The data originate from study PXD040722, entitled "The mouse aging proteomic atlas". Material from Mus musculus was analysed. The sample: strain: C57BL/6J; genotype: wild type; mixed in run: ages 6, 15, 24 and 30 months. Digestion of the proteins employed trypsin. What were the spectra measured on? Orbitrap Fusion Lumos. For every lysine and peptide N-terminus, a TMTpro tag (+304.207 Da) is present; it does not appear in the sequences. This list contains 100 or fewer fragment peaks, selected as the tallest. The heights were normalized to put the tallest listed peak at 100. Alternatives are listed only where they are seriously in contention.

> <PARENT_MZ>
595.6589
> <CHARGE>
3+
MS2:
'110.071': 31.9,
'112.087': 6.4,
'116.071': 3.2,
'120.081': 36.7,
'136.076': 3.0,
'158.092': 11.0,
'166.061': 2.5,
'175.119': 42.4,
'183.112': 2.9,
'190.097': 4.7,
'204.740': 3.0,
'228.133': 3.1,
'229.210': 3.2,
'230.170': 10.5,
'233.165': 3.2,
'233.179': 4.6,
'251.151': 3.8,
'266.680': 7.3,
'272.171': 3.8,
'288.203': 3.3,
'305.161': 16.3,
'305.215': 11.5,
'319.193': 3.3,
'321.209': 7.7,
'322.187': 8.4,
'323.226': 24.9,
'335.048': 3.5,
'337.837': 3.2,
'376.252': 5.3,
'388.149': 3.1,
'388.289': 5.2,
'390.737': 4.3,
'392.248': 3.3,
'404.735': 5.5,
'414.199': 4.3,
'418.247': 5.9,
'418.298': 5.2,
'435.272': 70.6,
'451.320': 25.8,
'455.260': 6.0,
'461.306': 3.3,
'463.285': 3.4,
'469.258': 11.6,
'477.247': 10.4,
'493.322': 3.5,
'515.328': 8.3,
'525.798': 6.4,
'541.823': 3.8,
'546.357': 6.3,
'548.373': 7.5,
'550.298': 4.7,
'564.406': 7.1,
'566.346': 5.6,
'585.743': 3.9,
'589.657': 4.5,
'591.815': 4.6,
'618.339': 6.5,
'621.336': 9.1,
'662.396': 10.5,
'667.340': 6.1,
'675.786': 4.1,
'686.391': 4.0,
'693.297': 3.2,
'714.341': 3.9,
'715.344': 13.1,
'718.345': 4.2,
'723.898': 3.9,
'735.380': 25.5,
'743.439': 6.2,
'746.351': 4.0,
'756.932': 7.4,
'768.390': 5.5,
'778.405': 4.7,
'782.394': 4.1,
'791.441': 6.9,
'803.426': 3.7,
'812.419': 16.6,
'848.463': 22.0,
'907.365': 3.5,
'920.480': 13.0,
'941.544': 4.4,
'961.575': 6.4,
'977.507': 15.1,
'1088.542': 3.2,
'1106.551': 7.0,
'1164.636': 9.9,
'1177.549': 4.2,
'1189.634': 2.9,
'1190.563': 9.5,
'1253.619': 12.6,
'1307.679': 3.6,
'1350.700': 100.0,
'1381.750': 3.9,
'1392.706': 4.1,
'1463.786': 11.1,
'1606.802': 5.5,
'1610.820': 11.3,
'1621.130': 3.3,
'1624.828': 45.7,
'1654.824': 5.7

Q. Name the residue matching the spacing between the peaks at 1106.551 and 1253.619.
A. The separation is 147.068, consistent with phenylalanine (F) at residue mass 147.068.

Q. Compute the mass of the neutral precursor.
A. Applying (m/z − 1.00728) × 3 yields 1783.955 Da.

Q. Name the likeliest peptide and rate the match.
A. ARFEELNADLFR
Confidence: confident, 99%

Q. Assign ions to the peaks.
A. 112.087: R-NH3 immonium | 120.081: F immonium | 158.092: y(1)-NH3 | 175.119: y(1) | 228.133: internal-LN | 266.680: b(2)^2+ | 305.161: y(2)-NH3 | 305.215: cleaved tag | 322.187: y(2) | 376.252: b(1) | 404.735: b(4)^2+ | 414.199: internal-LNAD | 418.247: y(3)-NH3 | 435.272: y(3) | 469.258: b(5)^2+ | 515.328: b(2)-NH3 | 525.798: b(6)^2+ | 550.298: y(4) | 589.657: prec-H2O^3+ | 618.339: b(8)^2+ | 621.336: y(5) | 662.396: b(3)-NH3 | 667.340: b(9)-NH3^2+ | 735.380: y(6) | 791.441: b(4)-NH3 | 848.463: y(7) | 920.480: b(5)-NH3 | 977.507: y(8) | 1088.542: y(9)-H2O | 1106.551: y(9) | 1164.636: b(7) | 1253.619: y(10) | 1350.700: b(9) | 1463.786: b(10)

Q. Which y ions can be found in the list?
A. y1, y2, y3, y4, y5, y6, y7, y8, y9 and y10.

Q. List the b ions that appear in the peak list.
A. b1, b2, b4, b5, b6, b7, b8, b9 and b10.

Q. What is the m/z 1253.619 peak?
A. At m/z 1253.619 the ion is y(10), which denotes the last 10 residues (FEELNADLFR), charge 1+.